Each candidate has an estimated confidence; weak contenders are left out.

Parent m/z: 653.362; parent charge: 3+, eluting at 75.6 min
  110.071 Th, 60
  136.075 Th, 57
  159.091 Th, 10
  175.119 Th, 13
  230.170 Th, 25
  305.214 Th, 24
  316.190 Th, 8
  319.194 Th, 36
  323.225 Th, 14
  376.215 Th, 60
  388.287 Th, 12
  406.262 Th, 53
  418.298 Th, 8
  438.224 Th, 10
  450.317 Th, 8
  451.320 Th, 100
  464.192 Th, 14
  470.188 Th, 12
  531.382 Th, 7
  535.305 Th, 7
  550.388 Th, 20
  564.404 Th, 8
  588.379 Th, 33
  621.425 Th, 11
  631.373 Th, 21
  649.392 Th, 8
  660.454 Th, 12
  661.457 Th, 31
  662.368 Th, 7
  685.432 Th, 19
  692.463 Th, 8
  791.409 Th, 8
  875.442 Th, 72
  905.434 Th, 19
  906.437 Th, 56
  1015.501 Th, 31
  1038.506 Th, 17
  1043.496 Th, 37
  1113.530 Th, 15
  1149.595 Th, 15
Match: (+304.21)-TPQEDYVEAAVK(+304.21)
Probability correct: 0.99
Mods: a TMTpro tag on the N-terminus and a TMTpro tag on K12 | Calculated monoisotopic mass: 1957.0654 Da | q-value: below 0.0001
Matched peaks: 136.075 is imm(Y), 305.214 is intact tag, 406.262 is b1, 451.320 is y1, 470.188 is int(PQED), 550.388 is y2, 621.425 is y3, 631.373 is b3, 692.463 is y4, 875.442 is b5, 1038.506 is b6

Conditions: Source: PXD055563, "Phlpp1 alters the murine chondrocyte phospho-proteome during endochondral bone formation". Origin (species): Mus musculus. The sample: material: chondrocytes; extract: total protein (unenriched); fraction: 06. Proteolysis was carried out with trypsin. Acquisition was done on Orbitrap Fusion Lumos.